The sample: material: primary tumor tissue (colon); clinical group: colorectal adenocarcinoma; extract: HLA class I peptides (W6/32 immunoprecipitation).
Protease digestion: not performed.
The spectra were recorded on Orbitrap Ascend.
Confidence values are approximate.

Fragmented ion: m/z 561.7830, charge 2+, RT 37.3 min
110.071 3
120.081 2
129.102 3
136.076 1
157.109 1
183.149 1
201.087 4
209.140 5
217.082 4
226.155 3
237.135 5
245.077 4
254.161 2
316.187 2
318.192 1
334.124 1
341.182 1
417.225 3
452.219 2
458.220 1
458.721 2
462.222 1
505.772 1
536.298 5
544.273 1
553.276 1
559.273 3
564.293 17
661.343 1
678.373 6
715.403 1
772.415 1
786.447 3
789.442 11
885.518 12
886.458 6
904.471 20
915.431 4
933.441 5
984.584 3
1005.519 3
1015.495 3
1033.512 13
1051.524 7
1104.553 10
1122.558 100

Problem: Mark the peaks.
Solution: 120.081 F immonium; 136.076 Y immonium; 201.087 y(2)-H2O; 237.135 b(2)-NH3; 254.161 b(2); 334.124 y(3); 341.182 PKD internal; 417.225 b(3); 462.222 y(4); 536.298 a(4); 559.273 y(5); 564.293 b(4); 661.343 b(5); 772.415 b(6)-NH3; 789.442 b(6); 886.458 b(7)-H2O; 904.471 b(7); 1005.519 a(8); 1015.495 b(8)-H2O; 1033.512 b(8); 1122.558 p

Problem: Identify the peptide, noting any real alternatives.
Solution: RPYFPKDEA
Posterior probability: 0.99
Could also be: none

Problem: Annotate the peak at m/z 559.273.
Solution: The signal at m/z 559.273 is annotated y(5): the last 5 residues (PKDEA), charge 1+.

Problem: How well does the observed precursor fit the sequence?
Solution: +0.8 ppm, based on a calculated m/z of 561.7826.

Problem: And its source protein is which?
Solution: Protein O-GlcNAcase (OGA, O60502), residues 718 to 726.